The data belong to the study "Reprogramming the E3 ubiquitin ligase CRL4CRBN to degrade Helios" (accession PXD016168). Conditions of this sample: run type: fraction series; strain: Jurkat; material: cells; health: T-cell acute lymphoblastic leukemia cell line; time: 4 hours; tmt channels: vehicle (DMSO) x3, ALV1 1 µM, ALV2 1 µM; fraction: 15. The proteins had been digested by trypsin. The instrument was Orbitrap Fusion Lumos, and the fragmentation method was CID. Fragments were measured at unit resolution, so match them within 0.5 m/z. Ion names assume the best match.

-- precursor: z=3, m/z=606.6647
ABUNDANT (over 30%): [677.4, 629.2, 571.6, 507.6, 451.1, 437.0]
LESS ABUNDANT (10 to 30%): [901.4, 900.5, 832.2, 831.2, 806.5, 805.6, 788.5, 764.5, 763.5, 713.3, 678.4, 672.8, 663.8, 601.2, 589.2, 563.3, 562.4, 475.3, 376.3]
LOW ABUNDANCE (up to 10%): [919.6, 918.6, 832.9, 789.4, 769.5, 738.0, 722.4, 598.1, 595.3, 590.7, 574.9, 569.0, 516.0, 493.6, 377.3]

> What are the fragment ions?
| m/z | ion |
|---|---|
| 376.3 | y1 |
| 377.3 | y1 13C |
| 451.1 | b5++ |
| 475.3 | y2 |
| 507.6 | b6++ |
| 562.4 | y3 |
| 563.3 | y3 13C |
| 571.6 | b7++ |
| 629.2 | b8++ |
| 677.4 | y4 |
| 678.4 | y4 13C |
| 763.5 | b4 |
| 788.5 | y5-NH3 |
| 789.4 | y5-NH3 13C |
| 805.6 | y5 |
| 900.5 | b5 |
| 918.6 | y6 |

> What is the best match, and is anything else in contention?
(tmt)-EFQEHLQDSVK(tmt) (prob. 0.99)

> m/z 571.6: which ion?
Assignment for m/z 571.6: b7++, i.e. the first 7 residues (EFQEHLQ), charge 2+.

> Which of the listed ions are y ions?
y1, y2, y3, y4, y5 and y6.